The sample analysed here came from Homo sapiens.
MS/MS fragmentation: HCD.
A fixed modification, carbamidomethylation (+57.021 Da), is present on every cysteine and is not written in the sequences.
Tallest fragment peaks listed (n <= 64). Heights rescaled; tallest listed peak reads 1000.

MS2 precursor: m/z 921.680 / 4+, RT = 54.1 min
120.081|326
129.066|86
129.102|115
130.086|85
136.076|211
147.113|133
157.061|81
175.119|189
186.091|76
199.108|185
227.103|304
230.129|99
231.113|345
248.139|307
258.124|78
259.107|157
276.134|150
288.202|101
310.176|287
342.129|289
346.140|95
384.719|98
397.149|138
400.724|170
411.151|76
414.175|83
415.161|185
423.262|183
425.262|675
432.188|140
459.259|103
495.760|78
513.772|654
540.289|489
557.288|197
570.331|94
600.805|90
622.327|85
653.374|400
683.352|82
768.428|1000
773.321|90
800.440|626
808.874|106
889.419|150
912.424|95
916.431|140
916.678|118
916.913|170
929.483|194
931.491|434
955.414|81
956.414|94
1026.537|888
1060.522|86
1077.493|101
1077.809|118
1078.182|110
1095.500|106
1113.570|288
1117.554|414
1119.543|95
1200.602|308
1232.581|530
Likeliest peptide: DLLPLFQYNCRQFSSPEDCLSSPEFLDHIR
P(correct): 0.90
Molecular formula: C163H243N43O51S2; Monoisotopic mass: 3682.7185 Da; Matched intensity: 50%; Bonds covered: 10 of 29
Ion assignments:
175.119: y1
288.202: y2
425.262: y3
540.289: y4
653.374: y5
800.440: y6
400.724: y6++
929.483: y7
1026.537: y8
513.772: y8++
1113.570: y9
557.288: y9++
1200.602: y10
600.805: y10++
199.108: internal PE-CO
227.103: internal PE
248.139: internal FQ-CO
276.134: internal FQ
342.129: internal PED
120.081: imm F
136.076: imm Y